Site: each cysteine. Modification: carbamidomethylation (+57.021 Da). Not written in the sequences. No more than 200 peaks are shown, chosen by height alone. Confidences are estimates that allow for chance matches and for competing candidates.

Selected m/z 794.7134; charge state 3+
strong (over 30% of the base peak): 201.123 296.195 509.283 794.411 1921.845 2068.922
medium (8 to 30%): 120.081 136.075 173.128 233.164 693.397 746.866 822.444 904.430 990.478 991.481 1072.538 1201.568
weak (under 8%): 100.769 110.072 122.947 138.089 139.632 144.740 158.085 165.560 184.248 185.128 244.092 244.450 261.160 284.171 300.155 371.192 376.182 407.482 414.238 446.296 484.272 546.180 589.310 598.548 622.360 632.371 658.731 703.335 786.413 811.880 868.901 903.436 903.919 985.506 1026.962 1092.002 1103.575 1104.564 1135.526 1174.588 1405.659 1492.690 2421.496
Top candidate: LSIFDANESGFESYEALPQHK (99%)
Modifications: none
Molecular formula: C107H156N26O36
Monoisotopic mass: 2381.1176 Da
Precursor mass error: +0.3 ppm
Matched intensity: 71%
Cleavages seen: 14 of 20
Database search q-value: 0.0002
Species: Homo sapiens
Measured neutral mass: 2381.118 Da
Peaks accounted for:
y4	509.283
y18	2068.922
y17	1921.845
b2	201.123
b3-H2O	296.195
a2	173.128
imm(F)	120.081
imm(Y)	136.075
y9	1072.538
y6	693.397
y10	1201.568
y7	822.444
y13^2	746.866
int. IF-CO	233.164
y16^2	903.919
y12^2	703.335
y8	985.506
y12	1405.659
int. AL	185.128
int. NE	244.092
y5	622.360
y13	1492.690
int. IFD	376.182
imm(H)	110.072
y2	284.171
int. IF	261.160

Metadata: The biological material was derived from Homo sapiens. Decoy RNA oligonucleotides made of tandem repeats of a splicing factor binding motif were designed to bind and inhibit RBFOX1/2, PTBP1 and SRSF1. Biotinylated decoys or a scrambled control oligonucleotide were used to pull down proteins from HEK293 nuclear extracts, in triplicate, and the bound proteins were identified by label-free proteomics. Sample details: strain: HEK293; material: nuclear extract; extract: biotinylated RNA oligonucleotide pull-down. The protease used was trypsin. The data come from Q Exactive. The peak lists were processed by MaxQuant, which moves fragments of known charge to their 1+ m/z.